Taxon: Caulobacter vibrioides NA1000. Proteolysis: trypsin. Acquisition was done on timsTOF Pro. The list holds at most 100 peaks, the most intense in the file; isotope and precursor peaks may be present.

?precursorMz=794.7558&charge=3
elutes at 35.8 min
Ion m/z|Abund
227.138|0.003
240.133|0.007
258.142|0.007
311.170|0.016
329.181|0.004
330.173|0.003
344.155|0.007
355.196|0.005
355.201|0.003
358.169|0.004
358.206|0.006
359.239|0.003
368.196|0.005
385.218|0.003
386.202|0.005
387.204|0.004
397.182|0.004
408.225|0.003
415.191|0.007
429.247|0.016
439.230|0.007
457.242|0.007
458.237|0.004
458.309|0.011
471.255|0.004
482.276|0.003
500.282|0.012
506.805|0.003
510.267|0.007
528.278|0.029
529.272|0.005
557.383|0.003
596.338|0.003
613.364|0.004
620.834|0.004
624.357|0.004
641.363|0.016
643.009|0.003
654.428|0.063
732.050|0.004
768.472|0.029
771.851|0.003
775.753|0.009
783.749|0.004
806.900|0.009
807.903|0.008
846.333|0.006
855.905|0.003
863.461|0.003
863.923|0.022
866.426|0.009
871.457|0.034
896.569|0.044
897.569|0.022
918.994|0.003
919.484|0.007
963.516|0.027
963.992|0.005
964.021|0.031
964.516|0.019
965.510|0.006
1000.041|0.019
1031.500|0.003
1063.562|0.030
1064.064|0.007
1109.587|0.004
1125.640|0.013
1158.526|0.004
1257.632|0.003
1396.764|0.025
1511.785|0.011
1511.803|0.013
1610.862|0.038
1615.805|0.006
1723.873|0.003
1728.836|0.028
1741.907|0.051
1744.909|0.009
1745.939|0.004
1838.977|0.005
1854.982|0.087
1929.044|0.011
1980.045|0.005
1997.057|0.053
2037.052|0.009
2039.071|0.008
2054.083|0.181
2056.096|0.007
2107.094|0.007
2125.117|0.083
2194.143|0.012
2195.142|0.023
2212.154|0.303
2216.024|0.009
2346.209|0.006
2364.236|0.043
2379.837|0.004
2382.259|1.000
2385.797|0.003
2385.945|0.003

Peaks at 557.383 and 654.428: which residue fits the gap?
The separation is 97.045, consistent with proline (P) at residue mass 97.053.

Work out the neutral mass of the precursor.
Subtract 1.00728 from the m/z and multiply the result by 3: 2381.246 Da.

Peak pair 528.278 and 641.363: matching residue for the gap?
Spacing 113.085 -> leucine or isoleucine (L/I), residue mass 113.084.

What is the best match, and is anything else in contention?
GISAGAALMVDRDNDKNPVVALR
Confidence: almost certain, 99%

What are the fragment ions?
359.239 y3+ +ALR, 458.309 y4+ +V, 557.383 y5+ +V, 654.428 y6+ +P, 768.472 y7+ +N, 896.569 y8+ +K, 1125.640 y10+ +ND, 620.834 y11++ +D, 1396.764 y12+ +R, 1511.785 y13+ +D, 1610.862 y14+ +V, 1741.907 y15+ +M, 1854.982 y16+ +L, 963.516 y17++ +A, 1997.057 y18+ +A, 2054.083 y19+ +G, 2125.117 y20+ +A, 2212.154 y21+ +S, 775.753 y22+++ +I, 258.142 b3+ +GIS, 329.181 b4+ +A, 386.202 b5+ +G, 457.242 b6+ +A, 528.278 b7+ +A, 641.363 b8+ +L, 1257.632 b13+, 1728.836 b17+, 918.994 y16-H2O++, 919.484 y16-NH3++, 1980.045 y18-NH3+, 2037.052 y19-NH3+, 2107.094 y20-H2O+, 2194.143 y21-H2O+, 2195.142 y21-NH3+, 240.133 b3-H2O+, 311.170 b4-H2O+, 368.196 b5-H2O+, 439.230 b6-H2O+, 510.267 b7-H2O+, 358.206 a5+, 429.247 a6+, 500.282 a7+, 613.364 a8+, 2382.259 p+, 387.204 internal-AALM, 897.569 y8+ iso1, 964.021 y17++ iso1, 964.516 y17++ iso2